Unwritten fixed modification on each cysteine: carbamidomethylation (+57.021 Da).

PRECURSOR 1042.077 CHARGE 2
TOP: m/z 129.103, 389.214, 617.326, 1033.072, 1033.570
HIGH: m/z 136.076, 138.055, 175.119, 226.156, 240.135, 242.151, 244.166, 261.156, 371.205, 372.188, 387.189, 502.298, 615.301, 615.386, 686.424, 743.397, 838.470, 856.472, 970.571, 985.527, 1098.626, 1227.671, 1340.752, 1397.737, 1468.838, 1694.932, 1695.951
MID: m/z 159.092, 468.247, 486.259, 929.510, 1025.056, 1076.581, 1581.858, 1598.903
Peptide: EKEVEKIEQNGLALIQNK 99%
Modifications: none
Chemical formula: C90H155N25O31
Theoretical neutral mass: 2082.1321 Da
Intensity explained: 77%
Source protein: Nesprin-1 (SYNE1, Q8NF91)
Position in protein: 7075-7092
Species: Homo sapiens
Precursor neutral mass: 2082.139 Da
Ion assignments:
- y1-H2O, 129.103
- b2-H2O, 240.135
- IQ internal, 242.151
- y2, 261.156
- y3-H2O, 371.205
- y3-NH3, 372.188
- b3, 387.189
- y3, 389.214
- b4-H2O, 468.247
- b4, 486.259
- y4, 502.298
- b5, 615.301
- y5, 615.386
- y6, 686.424
- b6, 743.397
- b7-H2O, 838.470
- b7, 856.472
- y9, 970.571
- b8, 985.527
- prec-H2O++, 1033.072
- prec-NH3++, 1033.570
- y10, 1098.626
- y11, 1227.671
- y12, 1340.752
- b12, 1397.737
- y13, 1468.838
- b14, 1581.858
- b15, 1694.932

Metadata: The sample comes from Homo sapiens. The sample: material: kidney tissue; method: LC-MS/MS, Q Exactive HF. Proteins were digested with trypsin. The peptide ions were fragmented by HCD.